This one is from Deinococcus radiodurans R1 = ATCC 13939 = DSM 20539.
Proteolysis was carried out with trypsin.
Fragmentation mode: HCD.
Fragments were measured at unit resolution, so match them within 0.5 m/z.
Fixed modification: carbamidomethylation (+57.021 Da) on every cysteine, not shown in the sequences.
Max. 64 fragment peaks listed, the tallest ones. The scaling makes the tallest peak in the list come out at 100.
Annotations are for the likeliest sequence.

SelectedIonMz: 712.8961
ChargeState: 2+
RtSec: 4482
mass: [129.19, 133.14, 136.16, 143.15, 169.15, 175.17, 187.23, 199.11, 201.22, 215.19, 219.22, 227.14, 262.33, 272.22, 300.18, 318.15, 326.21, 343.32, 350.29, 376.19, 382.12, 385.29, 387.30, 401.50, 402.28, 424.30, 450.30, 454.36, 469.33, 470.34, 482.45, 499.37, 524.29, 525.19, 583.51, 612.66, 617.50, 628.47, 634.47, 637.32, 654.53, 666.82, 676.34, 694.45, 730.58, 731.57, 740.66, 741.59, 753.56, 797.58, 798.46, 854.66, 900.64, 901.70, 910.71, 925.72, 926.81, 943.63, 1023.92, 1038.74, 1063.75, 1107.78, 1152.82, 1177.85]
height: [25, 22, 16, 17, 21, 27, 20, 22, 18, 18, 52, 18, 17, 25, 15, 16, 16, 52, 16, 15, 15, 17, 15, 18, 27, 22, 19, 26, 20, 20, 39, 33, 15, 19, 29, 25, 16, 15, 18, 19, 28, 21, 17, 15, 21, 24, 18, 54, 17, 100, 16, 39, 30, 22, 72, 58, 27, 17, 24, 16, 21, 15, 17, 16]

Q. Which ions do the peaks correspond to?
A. 175.17 = y1, 326.21 = y3-NH3, 343.32 = y3, 385.29 = b4-NH3, 402.28 = b4, 424.30 = y4-H2O, 482.45 = y5-NH3, 499.37 = y5, 612.66 = y6, 628.47 = b6, 740.66 = y7, 797.58 = y8, 798.46 = y8 M+1, 910.71 = y9, 1023.92 = y10, 1152.82 = y11

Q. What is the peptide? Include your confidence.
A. GSQELLGQLGVPAR
Certainty: high, 99%

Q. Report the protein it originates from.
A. Polysaccharide pyruvyl transferase domain-containing protein (DR_0161, Q9RXZ3), residues 138 to 151.

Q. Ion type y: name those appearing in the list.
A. y1, y3, y5, y6, y7, y8, y9, y10 and y11.

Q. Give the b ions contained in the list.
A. b4 and b6.